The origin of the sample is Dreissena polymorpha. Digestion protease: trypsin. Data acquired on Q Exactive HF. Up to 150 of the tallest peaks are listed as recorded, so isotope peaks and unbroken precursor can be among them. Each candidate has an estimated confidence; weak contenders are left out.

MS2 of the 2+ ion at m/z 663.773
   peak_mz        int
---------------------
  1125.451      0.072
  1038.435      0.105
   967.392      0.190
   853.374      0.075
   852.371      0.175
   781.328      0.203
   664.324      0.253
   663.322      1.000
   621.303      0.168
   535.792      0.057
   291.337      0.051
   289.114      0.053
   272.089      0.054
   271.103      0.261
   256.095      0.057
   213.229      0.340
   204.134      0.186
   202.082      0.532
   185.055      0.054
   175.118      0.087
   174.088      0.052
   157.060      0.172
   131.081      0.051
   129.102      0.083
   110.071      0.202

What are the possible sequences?
SNSADAC(cam)GC(cam)SLGK [0.99]

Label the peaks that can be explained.
202.082 (b2), 271.103 (b3-H2O), 781.328 (y7), 967.392 (y9), 204.134 (y2), 852.371 (y8), 621.303 (y6), 1038.435 (y10), 129.102 (y1-H2O), 853.374 (y8 iso1), 1125.451 (y11), 185.055 (b2-NH3), 272.089 (b3-NH3), 289.114 (b3), 174.088 (a2)